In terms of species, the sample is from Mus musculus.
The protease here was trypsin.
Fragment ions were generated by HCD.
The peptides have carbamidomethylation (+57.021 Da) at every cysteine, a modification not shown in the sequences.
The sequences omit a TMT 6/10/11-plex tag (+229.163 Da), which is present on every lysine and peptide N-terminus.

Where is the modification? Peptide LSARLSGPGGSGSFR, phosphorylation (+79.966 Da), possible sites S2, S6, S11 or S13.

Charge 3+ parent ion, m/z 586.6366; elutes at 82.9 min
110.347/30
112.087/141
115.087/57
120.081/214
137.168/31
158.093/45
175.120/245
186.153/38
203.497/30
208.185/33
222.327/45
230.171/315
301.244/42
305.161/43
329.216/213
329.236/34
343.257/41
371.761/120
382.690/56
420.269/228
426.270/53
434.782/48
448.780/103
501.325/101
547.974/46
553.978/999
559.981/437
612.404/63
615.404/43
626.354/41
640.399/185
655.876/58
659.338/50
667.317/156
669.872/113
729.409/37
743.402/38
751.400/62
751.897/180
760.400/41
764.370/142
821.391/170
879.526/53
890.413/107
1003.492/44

The modification resides on S6; written in full, LSARLS(ph)GPGGSGSFR. It is S6, and not S2, that fits b4++ at 329.216 and b3 at 501.325. There is a fit between y7 at 667.317, y8 at 764.370 and y9 at 821.391 and S6, and none between y7 at 667.317, y8 at 764.370 and y9 at 821.391 and S11. Take y7 at 667.317, y8 at 764.370 and y9 at 821.391: this evidence fits S6 and not S13.

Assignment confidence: 99%
Explained peaks:
175.120 → y1
667.317 → y7
764.370 → y8
382.690 → y8++
821.391 → y9
343.257 → b1
501.325 → b3
329.216 → b4++
158.093 → y1-NH3
305.161 → y2-NH3
890.413 → y10-H3PO4
1003.492 → y11-H3PO4
659.338 → y14-H3PO4++
640.399 → b4-NH3
420.269 → b6-H3PO4++
448.780 → b7-H3PO4++
626.354 → b12-H3PO4++
669.872 → b13-H3PO4++
743.402 → b14-H3PO4++
553.978 → prec-H3PO4+++
112.087 → immonium R-NH3
120.081 → immonium F
230.171 → whole tag